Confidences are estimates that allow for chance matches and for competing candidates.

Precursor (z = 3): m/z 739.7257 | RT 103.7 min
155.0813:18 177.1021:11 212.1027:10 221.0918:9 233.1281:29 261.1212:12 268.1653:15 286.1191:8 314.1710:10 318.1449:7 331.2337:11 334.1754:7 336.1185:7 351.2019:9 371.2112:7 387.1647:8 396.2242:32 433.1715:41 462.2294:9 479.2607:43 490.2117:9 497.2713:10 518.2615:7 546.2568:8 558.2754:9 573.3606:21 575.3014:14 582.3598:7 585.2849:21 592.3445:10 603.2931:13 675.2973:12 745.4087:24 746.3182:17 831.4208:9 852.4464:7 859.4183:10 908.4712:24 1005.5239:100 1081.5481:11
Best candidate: GFGPMLPGLQTIPYGDLEALK
ID confidence: good
Mods: none | Elemental formula: C103H161N23O29S | Share of listed intensity explained: 64% | Bond coverage: 7 of 20 | Organism: Priestia megaterium | Order taken from the database: G1-M5, P7-I12, G15-D16, L17-E18, A19-K21
Peak annotations: a2 at 177.1021, internal LPG at 268.1653, internal GPM at 286.1191, internal LEA at 314.1710, internal PYG at 318.1449, y3 at 331.2337, internal YGD at 336.1185, internal PGLQ at 396.2242, internal PYGD at 433.1715, b5 at 490.2117, internal PGLQT at 497.2713, internal PYGDL at 546.2568, y5 at 573.3606, a6 at 575.3014, b6-H2O at 585.2849, b6 at 603.2931, internal PYGDLE at 675.2973, y7 at 745.4087, b9-H2O at 852.4464, y8 at 908.4712, y9 at 1005.5239, b11-H2O at 1081.5481

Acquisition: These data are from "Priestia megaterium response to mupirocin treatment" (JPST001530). The specimen is from Priestia megaterium NBRC 15308 = ATCC 14581. Recorded for this sample: strain: NBRC 15308 (ATCC 14581). For digestion, trypsin was used. Instrument of acquisition: Q Exactive.